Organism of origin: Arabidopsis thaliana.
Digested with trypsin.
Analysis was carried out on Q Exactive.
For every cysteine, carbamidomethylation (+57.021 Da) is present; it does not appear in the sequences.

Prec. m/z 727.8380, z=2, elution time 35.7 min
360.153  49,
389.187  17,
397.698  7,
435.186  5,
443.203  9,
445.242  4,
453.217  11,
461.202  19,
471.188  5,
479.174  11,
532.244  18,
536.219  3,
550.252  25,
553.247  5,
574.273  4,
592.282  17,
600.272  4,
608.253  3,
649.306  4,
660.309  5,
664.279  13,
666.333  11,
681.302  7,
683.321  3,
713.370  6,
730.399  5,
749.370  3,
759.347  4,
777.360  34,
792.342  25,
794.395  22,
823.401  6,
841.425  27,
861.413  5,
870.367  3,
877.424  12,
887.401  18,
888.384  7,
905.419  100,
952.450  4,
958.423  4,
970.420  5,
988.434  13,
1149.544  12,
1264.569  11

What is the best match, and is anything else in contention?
{"LPSFM[+15.9949]GQQPFDTA": "99%"}

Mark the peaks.
360.153 -> internal PFD; 435.186 -> y4-H2O; 445.242 -> b4; 461.202 -> internal PFDT; 532.244 -> y5-H2O; 536.219 -> internal PSFM[+15.9949]G; 550.252 -> y5; 574.273 -> b5-H2O; 592.282 -> b5; 649.306 -> b6; 664.279 -> internal PSFM[+15.9949]GQ; 749.370 -> a7; 759.347 -> b7-H2O; 777.360 -> b7; 841.425 -> b8-CH4SO; 877.424 -> a8; 887.401 -> b8-H2O; 888.384 -> b8-NH3; 905.419 -> b8; 1149.544 -> b10; 1264.569 -> b11

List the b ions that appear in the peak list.
b4, b5, b6, b7, b8, b10 and b11.